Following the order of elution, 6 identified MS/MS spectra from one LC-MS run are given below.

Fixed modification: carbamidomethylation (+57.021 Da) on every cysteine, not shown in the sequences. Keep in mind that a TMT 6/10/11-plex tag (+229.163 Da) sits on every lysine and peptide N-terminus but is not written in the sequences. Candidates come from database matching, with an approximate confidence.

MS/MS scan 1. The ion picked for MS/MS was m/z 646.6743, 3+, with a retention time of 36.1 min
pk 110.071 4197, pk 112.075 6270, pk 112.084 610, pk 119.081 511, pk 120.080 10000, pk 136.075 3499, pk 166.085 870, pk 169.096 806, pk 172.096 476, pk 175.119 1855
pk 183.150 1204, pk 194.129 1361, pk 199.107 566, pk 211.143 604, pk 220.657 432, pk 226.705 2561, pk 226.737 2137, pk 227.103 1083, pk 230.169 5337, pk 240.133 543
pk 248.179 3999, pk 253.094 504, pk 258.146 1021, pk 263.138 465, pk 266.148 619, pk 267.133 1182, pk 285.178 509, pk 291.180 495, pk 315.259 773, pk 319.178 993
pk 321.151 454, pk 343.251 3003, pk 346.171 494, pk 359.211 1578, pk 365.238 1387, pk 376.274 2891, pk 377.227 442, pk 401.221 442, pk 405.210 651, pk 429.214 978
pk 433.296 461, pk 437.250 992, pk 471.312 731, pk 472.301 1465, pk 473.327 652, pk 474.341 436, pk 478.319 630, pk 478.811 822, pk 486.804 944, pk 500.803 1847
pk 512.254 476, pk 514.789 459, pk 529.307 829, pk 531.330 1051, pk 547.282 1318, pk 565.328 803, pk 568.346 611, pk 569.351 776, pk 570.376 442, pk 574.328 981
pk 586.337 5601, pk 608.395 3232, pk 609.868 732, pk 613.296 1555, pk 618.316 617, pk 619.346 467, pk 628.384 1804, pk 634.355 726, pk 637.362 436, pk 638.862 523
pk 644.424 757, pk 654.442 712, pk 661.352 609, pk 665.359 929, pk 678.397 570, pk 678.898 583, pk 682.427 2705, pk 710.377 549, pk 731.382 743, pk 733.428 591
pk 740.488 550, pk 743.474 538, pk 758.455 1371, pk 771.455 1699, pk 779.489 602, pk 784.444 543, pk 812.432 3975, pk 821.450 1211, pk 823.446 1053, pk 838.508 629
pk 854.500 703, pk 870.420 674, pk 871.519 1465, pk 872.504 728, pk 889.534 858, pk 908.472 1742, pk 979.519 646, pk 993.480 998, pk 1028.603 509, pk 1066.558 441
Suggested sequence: AAVDPEFASGVIDVYR
Certainty: 99%
PTMs: only the fixed ones | Elemental formula: C85[13C]4H137N20[15N]O27 | Monoisotopic mass: 1937.0097 Da | Precursor mass error: -4.5 ppm | Neutral mass: 1937.001 Da | Order taken from the database: A1-V3, P5-E6, G10-V11, I12-D13, V14-Y15
Matched peaks:
* 120.080 = F immonium
* 586.337 = b_4
* 230.169 = intact tag
* 812.432 = b_6
* 136.075 = Y immonium
* 175.119 = y_1
* 908.472 = y_8
* 821.450 = y_7
* 437.250 = y_3
* 665.359 = y_5
* 471.312 = b_3
* 979.519 = y_9
* 112.084 = R-NH3 immonium
* 784.444 = a_6
* 321.151 = y_2-NH3

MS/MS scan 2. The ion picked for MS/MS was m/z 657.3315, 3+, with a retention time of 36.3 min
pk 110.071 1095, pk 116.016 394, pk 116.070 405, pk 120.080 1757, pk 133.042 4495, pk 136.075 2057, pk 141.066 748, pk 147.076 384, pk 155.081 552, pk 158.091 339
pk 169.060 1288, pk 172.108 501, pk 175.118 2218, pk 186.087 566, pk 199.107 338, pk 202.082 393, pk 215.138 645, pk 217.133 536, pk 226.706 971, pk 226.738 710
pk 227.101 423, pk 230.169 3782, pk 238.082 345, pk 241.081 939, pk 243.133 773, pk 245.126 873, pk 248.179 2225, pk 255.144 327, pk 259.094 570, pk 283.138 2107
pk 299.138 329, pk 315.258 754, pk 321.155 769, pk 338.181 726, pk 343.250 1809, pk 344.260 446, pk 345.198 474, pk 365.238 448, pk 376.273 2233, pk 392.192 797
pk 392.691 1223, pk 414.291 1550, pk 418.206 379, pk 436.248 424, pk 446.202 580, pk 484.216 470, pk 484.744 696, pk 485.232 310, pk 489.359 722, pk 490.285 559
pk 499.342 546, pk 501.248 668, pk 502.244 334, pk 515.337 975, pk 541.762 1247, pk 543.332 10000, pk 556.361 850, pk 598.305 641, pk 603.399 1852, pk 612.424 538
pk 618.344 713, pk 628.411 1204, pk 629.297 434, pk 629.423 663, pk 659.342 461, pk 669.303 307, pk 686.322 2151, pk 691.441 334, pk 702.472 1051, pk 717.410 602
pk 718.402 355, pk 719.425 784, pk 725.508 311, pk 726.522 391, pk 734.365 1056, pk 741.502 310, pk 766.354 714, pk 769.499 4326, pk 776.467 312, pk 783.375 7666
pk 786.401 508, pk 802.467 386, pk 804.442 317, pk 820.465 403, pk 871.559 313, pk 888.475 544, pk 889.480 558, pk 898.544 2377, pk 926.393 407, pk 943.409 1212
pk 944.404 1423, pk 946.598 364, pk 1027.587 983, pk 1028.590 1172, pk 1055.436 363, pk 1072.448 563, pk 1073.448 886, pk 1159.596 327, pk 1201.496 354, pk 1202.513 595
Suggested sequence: LAEILEECPGQYYR
Certainty: 99%
PTMs: only the fixed ones | Elemental formula: C85[13C]4H137N20[15N]O27S | Monoisotopic mass: 1968.9818 Da | Precursor mass error: -4.6 ppm | Neutral mass: 1968.973 Da | Order taken from the database: none
Matched peaks:
* 543.332 = b_3
* 783.375 = y_6
* 133.042 = C(cam) immonium
* 769.499 = b_5
* 230.169 = intact tag
* 898.544 = b_6
* 175.118 = y_1
* 686.322 = y_5
* 283.138 = int PGQ
* 136.075 = Y immonium
* 343.250 = b_1
* 414.291 = b_2
* 944.404 = y_7 isotope
* 943.409 = y_7
* 1028.590 = b_7 isotope
* 1027.587 = b_7
* 515.337 = a_3
* 241.081 = int EE-H2O
* 392.192 = y_6^2+
* 243.133 = int EI
* 321.155 = y_2-NH3
* 315.258 = a_1
* 338.181 = y_2
* 766.354 = y_6-NH3
* 501.248 = y_3
* 215.138 = int EI-CO
* 446.202 = int PGQY
* 259.094 = int EE
* 186.087 = int GQ
* 1072.448 = y_8
* 155.081 = int PG
* 484.216 = y_3-NH3
* 344.260 = b_1 isotope
* 629.297 = y_4
* 1201.496 = y_9
* 158.091 = y_1-NH3
* 502.244 = y_3 isotope
* 741.502 = a_5
* 669.303 = y_5-NH3

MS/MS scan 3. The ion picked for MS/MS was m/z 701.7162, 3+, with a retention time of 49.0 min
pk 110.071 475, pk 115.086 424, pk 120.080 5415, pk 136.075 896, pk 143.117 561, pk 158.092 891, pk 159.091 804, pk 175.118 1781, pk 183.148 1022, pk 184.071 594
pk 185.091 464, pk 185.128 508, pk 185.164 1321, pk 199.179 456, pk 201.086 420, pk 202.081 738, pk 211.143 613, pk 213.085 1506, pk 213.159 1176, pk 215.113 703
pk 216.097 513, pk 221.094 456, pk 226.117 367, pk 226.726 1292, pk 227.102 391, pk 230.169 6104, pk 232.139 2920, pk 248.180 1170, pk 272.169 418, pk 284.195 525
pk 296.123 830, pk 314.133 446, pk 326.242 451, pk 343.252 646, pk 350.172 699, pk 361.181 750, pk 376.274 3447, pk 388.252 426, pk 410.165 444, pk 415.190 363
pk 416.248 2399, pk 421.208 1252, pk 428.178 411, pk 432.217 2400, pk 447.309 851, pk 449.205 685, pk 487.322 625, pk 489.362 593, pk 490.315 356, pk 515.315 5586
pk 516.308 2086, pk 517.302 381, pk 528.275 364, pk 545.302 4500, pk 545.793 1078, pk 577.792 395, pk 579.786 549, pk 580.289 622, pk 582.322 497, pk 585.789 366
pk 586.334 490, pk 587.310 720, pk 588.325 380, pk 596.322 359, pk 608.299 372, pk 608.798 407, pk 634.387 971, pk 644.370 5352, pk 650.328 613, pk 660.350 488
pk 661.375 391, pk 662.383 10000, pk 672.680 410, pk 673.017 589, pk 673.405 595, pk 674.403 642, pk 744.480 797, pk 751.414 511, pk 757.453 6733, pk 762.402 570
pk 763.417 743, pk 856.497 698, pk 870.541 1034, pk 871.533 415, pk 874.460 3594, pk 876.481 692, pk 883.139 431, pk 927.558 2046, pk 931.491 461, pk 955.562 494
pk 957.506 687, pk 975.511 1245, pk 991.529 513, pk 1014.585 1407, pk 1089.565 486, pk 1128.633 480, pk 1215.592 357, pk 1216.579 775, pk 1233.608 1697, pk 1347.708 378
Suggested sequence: WVFPDTNSGIIVLAEGR
Certainty: 99%
PTMs: only the fixed ones | Elemental formula: C94[13C]4H152N23[15N]O27 | Monoisotopic mass: 2102.1363 Da | Precursor mass error: -4.5 ppm | From protein: Adenosylhomocysteinase 2 (SAHH2, Q9LK36) | Neutral mass: 2102.127 Da | Order taken from the database: P4-D5
Matched peaks:
* 662.383 = b_3
* 757.453 = y_7
* 230.169 = intact tag
* 515.315 = b_2
* 120.080 = F immonium
* 644.370 = y_6
* 545.302 = y_5
* 874.460 = b_5
* 232.139 = y_2
* 432.217 = y_4
* 416.248 = b_1
* 927.558 = y_9
* 175.118 = y_1
* 1233.608 = b_9
* 213.085 = int PD
* 1014.585 = y_10
* 185.164 = int IV-CO
* 975.511 = b_6
* 213.159 = int IV
* 870.541 = y_8
* 634.387 = a_3
* 158.092 = y_1-NH3
* 296.123 = int PDT-H2O
* 159.091 = W immonium
* 1216.579 = b_9-NH3
* 361.181 = y_3
* 202.081 = int NS
* 215.113 = y_2-NH3
* 957.506 = b_6-H2O
* 487.322 = a_2
* 184.071 = int NS-H2O
* 284.195 = int GII
* 216.097 = int TN
* 185.128 = int LA
* 1128.633 = y_11
* 185.091 = int PD-CO
* 326.242 = int IIV
* 314.133 = int PDT
* 388.252 = a_1
* 201.086 = int AE
* 871.533 = y_8 isotope
* 428.178 = int PDTN
* 528.275 = y_5-NH3
* 415.190 = y_4-NH3
* 1215.592 = b_9-H2O

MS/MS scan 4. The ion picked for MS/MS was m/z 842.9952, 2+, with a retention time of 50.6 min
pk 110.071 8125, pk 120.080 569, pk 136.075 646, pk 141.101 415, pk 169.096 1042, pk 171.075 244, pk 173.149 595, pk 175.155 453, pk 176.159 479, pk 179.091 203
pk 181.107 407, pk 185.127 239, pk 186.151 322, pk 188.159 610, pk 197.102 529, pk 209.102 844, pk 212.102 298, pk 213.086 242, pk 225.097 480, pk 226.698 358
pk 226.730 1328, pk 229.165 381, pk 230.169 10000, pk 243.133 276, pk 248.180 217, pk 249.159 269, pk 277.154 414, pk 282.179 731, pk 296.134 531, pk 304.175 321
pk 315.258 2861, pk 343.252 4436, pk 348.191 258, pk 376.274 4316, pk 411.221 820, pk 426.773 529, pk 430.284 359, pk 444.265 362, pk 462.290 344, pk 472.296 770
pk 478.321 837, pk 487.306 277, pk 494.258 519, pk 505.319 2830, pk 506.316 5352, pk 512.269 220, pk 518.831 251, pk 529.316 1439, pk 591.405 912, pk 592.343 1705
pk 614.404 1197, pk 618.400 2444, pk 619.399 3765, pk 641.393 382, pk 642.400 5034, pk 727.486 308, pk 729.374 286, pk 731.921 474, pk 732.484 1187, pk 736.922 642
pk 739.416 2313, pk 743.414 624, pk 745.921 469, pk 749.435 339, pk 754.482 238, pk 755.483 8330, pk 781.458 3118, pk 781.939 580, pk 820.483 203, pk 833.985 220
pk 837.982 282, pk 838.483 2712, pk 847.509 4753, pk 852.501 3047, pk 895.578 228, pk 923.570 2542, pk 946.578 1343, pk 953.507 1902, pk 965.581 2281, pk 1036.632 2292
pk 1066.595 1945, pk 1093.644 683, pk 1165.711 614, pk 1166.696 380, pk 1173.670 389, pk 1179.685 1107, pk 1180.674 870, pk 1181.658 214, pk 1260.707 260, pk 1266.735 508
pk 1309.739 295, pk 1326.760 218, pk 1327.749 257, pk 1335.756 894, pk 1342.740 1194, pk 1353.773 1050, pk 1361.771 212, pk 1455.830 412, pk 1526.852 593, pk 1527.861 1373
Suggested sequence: LYIIDVFSEK
Certainty: 99%
PTMs: only the fixed ones | Elemental formula: C75[13C]8H131N13[15N]2O21 | Monoisotopic mass: 1683.9853 Da | Precursor mass error: -5.6 ppm | Neutral mass: 1683.976 Da | Order taken from the database: none
Matched peaks:
* 230.169 = intact tag
* 506.316 = b_2
* 847.509 = b_5
* 343.252 = b_1
* 376.274 = y_1
* 619.399 = b_3
* 315.258 = a_1
* 505.319 = y_2
* 838.483 = y_5
* 739.416 = y_4
* 1066.595 = y_7
* 953.507 = y_6
* 592.343 = y_3
* 946.578 = b_6
* 1342.740 = y_9
* 732.484 = b_4
* 1179.685 = y_8
* 591.405 = a_3
* 1180.674 = b_8
* 478.321 = a_2
* 1093.644 = b_7
* 136.075 = Y immonium
* 120.080 = F immonium
* 487.306 = y_2-H2O
* 833.985 = prec-H2O^2+
* 1181.658 = b_8 isotope
Probably co-isolated: LEGIIPALETSHALAYLEK, charge 3, m/z 842.82; its peaks: b_2 472.296, b_3 529.316, y_3 618.400, b_4 642.400, b_5 755.483, y_4 781.458, y_5 852.501, b_7 923.570, y_6 965.581, y_7 1036.632, b_9 1165.711, y_8 1173.670, y_9 1260.707, b_10 1266.735, b_11 1353.773, y_10 1361.771

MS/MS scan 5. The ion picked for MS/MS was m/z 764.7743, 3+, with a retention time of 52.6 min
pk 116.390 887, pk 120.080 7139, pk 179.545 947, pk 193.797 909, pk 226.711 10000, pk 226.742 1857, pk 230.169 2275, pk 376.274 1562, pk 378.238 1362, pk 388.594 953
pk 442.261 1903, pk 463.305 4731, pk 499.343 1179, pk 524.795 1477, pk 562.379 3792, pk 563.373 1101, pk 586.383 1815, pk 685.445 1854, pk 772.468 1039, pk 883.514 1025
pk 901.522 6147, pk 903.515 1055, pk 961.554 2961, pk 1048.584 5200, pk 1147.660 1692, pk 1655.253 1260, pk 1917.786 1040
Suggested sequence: GVLSVSEFVLAGDNLVSK
Certainty: 99%
PTMs: only the fixed ones | Elemental formula: C98[13C]8H176N22[15N]2O31 | Monoisotopic mass: 2291.3142 Da | Precursor mass error: -5.7 ppm | Neutral mass: 2291.301 Da | Order taken from the database: G1-L3, L10-A11, G12-L15
Matched peaks:
* 120.080 = F immonium
* 901.522 = b_7
* 1048.584 = b_8
* 463.305 = y_2
* 562.379 = y_3
* 961.554 = y_7
* 230.169 = intact tag
* 685.445 = b_5
* 586.383 = b_4
* 1147.660 = b_9
* 376.274 = y_1
* 499.343 = b_3
* 563.373 = y_3 isotope
* 772.468 = b_6
* 883.514 = b_7-H2O

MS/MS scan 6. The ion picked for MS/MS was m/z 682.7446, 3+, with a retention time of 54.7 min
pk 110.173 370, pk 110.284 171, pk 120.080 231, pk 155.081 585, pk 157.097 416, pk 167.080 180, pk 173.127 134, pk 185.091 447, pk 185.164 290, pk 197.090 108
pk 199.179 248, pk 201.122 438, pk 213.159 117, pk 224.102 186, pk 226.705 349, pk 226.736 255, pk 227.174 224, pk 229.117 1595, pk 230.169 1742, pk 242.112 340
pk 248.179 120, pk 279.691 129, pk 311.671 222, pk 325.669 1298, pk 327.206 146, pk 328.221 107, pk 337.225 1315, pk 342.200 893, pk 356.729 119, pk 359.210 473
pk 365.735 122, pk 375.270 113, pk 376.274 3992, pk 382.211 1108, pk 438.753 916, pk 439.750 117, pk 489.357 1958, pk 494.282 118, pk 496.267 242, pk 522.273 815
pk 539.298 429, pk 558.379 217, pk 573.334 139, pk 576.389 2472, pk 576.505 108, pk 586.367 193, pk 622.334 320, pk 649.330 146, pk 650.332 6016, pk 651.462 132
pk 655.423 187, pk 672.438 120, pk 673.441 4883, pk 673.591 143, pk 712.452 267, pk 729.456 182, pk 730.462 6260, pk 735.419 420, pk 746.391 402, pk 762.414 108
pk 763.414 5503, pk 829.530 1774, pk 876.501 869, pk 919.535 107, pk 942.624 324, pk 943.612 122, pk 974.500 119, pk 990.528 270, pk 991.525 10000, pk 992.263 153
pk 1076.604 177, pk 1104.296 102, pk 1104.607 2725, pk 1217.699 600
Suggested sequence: EYQIIDLLVGPSLK
Certainty: 99%
PTMs: only the fixed ones | Elemental formula: C90[13C]8H162N18[15N]2O26 | Monoisotopic mass: 2045.2178 Da | Precursor mass error: -2.9 ppm | Neutral mass: 2045.212 Da | Order taken from the database: none
Matched peaks:
* 991.525 = b_6
* 730.462 = y_5
* 650.332 = b_3
* 763.414 = b_4
* 673.441 = y_4
* 376.274 = y_1
* 1104.607 = b_7
* 576.389 = y_3
* 489.357 = y_2
* 829.530 = y_6
* 230.169 = intact tag
* 229.117 = int ID
* 337.225 = y_4^2+
* 342.200 = int IID
* 876.501 = b_5
* 522.273 = b_2
* 1217.699 = b_8
* 155.081 = int GP
* 359.210 = b_1
* 185.091 = int PS
* 201.122 = int SL
* 735.419 = a_4
* 157.097 = int VG
* 746.391 = b_4-NH3
* 242.112 = int GPS
* 622.334 = a_3
* 185.164 = int LV-CO
* 712.452 = y_5-H2O
* 199.179 = int II-CO
* 227.174 = int II
* 558.379 = y_3-H2O
* 655.423 = y_4-H2O
* 224.102 = int GPS-H2O
* 167.080 = int PS-H2O
* 1076.604 = a_7
* 173.127 = int SL-CO
* 279.691 = y_3-H2O^2+
* 365.735 = y_5^2+
* 356.729 = y_5-H2O^2+
* 974.500 = b_6-NH3
* 494.282 = a_2
* 213.159 = int LV
* 328.221 = y_4-H2O^2+

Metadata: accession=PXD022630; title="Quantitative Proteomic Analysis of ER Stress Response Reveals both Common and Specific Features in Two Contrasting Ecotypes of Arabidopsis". Sample organism: Arabidopsis thaliana. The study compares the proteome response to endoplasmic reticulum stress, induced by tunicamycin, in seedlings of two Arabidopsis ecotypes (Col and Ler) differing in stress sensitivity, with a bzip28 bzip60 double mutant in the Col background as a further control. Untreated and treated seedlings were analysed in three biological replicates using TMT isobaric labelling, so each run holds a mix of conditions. Sample conditions: material: whole seedlings. The enzyme used for digestion was trypsin. Fragment spectra were generated by HCD and measured on Q Exactive.